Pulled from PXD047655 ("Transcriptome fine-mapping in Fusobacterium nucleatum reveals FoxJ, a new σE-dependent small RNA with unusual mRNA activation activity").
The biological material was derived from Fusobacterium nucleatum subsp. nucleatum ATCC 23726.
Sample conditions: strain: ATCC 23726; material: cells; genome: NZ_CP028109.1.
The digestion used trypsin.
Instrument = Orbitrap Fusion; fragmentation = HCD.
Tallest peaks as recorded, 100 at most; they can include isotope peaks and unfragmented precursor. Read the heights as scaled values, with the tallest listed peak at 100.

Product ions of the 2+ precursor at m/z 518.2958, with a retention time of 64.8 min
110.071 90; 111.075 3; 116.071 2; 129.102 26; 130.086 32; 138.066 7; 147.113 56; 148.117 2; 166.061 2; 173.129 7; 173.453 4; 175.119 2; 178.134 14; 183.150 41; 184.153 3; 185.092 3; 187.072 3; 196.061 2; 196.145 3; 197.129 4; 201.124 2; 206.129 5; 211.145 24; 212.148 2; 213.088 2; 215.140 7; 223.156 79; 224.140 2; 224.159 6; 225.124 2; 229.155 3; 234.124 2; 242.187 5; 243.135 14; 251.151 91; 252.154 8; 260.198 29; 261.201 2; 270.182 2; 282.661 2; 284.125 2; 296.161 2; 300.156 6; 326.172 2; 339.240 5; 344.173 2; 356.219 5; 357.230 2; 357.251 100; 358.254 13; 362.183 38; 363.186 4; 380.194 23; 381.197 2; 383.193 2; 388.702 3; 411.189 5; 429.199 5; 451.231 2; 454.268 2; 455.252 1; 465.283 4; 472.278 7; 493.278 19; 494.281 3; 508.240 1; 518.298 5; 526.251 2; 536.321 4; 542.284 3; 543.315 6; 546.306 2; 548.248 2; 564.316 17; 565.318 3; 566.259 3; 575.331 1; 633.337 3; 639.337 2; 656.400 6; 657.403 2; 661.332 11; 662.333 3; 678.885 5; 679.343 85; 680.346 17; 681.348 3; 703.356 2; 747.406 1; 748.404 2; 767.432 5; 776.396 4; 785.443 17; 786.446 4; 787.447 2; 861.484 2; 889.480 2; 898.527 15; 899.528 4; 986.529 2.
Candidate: HLELADPLK
Certainty: 0.99
PTMs: none; Formula: C47H78N12O14; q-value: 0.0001; Protein match: ParB/Sulfiredoxin domain-containing protein (HMPREF0397_1791, D5RF06); Location: 233-241; Protein's organism: Fusobacterium nucleatum; Measured neutral mass: 1034.577 Da
Labelled peaks: [(357.25, "y3"), (251.15, "b2"), (110.07, "immonium H"), (679.34, "b6"), (223.16, "a2"), (147.11, "y1"), (183.15, "internal-PL-CO"), (362.18, "b3-H2O"), (130.09, "y1-NH3"), (260.20, "y2"), (129.10, "y1-H2O"), (211.15, "internal-PL"), (380.19, "b3"), (493.28, "b4"), (785.44, "y7"), (680.35, "b6 isotope"), (564.32, "b5"), (898.53, "y8"), (243.14, "internal-LE"), (358.25, "y3 isotope"), (661.33, "b6-H2O"), (252.15, "b2 isotope"), (472.28, "y4"), (215.14, "internal-LE-CO"), (300.16, "internal-LAD"), (543.32, "y5"), (224.16, "a2 isotope"), (656.40, "y6"), (339.24, "y3-H2O"), (767.43, "y7-H2O"), (356.22, "internal-LEL"), (518.30, "prec++"), (242.19, "y2-H2O"), (429.20, "internal-ELAD"), (786.45, "y7 isotope"), (363.19, "b3-H2O isotope"), (465.28, "a4"), (776.40, "b7"), (899.53, "y8 isotope"), (536.32, "a5"), (681.35, "b6 2nd isotope"), (494.28, "b4 isotope"), (111.08, "immonium H isotope"), (565.32, "b5 isotope"), (187.07, "internal-AD"), (184.15, "internal-PL-CO isotope"), (185.09, "internal-DP-CO"), (388.70, "b7++"), (662.33, "b6-H2O isotope"), (282.66, "b5++"), (261.20, "y2 isotope"), (213.09, "internal-DP"), (381.20, "b3 isotope"), (889.48, "b8"), (326.17, "internal-DPL"), (148.12, "y1 isotope"), (748.40, "a7"), (454.27, "y4-H2O"), (225.12, "internal-LE-H2O"), (284.13, "internal-ADP"), (861.48, "a8"), (546.31, "b5-H2O"), (212.15, "internal-PL isotope"), (657.40, "y6 isotope"), (787.45, "y7 2nd isotope"), (455.25, "y4-NH3")]